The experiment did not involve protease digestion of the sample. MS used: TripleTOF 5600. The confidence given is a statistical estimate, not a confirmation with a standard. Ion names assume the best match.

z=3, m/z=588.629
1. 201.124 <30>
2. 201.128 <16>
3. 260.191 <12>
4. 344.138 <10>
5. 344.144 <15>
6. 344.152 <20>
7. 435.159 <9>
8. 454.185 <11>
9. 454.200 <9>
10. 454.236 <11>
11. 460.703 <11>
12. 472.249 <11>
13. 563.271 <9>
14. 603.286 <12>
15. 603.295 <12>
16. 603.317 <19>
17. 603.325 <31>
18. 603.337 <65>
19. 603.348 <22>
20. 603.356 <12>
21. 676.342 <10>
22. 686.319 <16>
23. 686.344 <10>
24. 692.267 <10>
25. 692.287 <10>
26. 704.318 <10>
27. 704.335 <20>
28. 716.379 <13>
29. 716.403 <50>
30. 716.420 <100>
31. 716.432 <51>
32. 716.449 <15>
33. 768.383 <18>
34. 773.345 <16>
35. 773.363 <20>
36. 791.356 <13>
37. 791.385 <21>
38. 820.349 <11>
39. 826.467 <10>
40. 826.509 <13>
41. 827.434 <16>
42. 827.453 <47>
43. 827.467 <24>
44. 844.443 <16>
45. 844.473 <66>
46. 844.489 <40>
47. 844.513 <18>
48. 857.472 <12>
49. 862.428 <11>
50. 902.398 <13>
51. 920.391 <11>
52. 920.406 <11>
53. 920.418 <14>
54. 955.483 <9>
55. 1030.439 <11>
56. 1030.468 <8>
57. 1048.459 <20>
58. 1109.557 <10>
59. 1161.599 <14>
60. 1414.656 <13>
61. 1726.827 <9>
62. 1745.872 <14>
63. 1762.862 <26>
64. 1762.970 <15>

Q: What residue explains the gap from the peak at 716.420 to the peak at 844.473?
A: It works out to 128.053, which fits glutamine (Q) (residue mass 128.059).

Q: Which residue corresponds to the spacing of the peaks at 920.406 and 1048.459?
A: Gap: 128.053 | Match: glutamine (Q) | Residue mass: 128.059

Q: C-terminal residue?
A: The residue is lysine (K).

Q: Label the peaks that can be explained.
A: 603.34 = y5, 716.42 = y6 +L, 844.47 = y7 +Q, 1161.60 = y10 +TSE, 768.38 = y13 2+ +KDM, 472.25 = b4, 603.29 = b5 +M, 704.34 = b6 +T, 791.36 = b7 +S, 920.41 = b8 +E, 460.70 = b8 2+, 1048.46 = b9 +Q, 826.47 = y7-H2O, 827.45 = y7-NH3, 454.24 = b4-H2O, 686.32 = b6-H2O, 344.15 = b6-NH3 2+, 773.35 = b7-H2O, 902.40 = b8-H2O, 1030.44 = b9-H2O, 201.12 = a2, 344.14 = internal LDD

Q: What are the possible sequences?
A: DLKDMTSEQLDDILK (firm)